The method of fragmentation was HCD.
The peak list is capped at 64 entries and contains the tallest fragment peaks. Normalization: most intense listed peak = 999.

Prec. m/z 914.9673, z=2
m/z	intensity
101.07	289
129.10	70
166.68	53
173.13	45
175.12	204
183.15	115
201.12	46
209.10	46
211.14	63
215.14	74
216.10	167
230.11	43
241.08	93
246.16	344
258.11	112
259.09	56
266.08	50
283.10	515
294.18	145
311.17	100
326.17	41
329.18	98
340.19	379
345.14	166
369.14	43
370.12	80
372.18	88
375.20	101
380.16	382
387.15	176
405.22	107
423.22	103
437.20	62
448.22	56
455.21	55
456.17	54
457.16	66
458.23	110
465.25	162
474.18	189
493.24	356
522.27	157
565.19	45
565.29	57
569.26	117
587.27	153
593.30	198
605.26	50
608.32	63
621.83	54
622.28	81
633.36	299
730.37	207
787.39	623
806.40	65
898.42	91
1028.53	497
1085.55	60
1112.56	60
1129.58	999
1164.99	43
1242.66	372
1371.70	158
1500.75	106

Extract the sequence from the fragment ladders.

Precursor at m/z 914.9673 and 2+, hence neutral mass 1827.920 Da.

Reading the y ions from the C-terminus, with water plus a proton (19.018) as the start:
y1 175.12: +156.10 = R
y2 246.16: +71.04 = A
y3 375.20: +129.04 = E
y4 522.27: +147.07 = F
y5 593.30: +71.03 = A
y6 730.37: +137.07 = H
y7 787.39: +57.02 = G
y9 1028.53: +241.14 = tentatively L/I + Q, order unknown
y10 1129.58: +101.05 = T
y11 1242.66: +113.08 = L/I
y12 1371.70: +129.04 = E
y13 1500.75: +129.05 = E
Gap from the last y ion to MH+: 328.18 = residues not identified by this step

Take a proton (1.007) as the start and read the b series from the N-terminus:
b2 201.12: +200.11 = tentatively L/I + S, or T + V, order unknown
b3 329.18: +128.06 = Q
b4 458.23: +129.05 = E
b5 587.27: +129.04 = E

The steps fix (200.11 Da)QEELT(241.14 Da)GHAFEAR, where a mass stands for residues that they leave open. L is written for L/I.

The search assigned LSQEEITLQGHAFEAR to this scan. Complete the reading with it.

- LS: calculated 200.116, observed 200.11
- LQ: calculated 241.143, observed 241.14
Its calculated mass is 1827.912 Da, and the precursor gives 1827.920.

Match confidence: 99%
Explained peaks:
ion	m/z
y1	175.12
y2	246.16
y3	375.20
y4	522.27
y5	593.30
y6	730.37
y7	787.39
y9	1028.53
y10	1129.58
y10^2	565.29
y11	1242.66
y11^2	621.83
y12	1371.70
y13	1500.75
b2	201.12
b3	329.18
b4	458.23
b5	587.27
y8-17	898.42
y10-17	1112.56
y14-17^2	806.40
b3-18	311.17
b5-18	569.26
a2	173.13
HA internal	209.10
IT internal	215.14
SQ internal	216.10
QE-28 internal	230.11
EE-18 internal	241.08
QE internal	258.11
EE internal	259.09
SQE internal	345.14
QEE-18 internal	369.14
EEI internal	372.18
QEE internal	387.15
SQEE internal	474.18
Imm-Q	101.07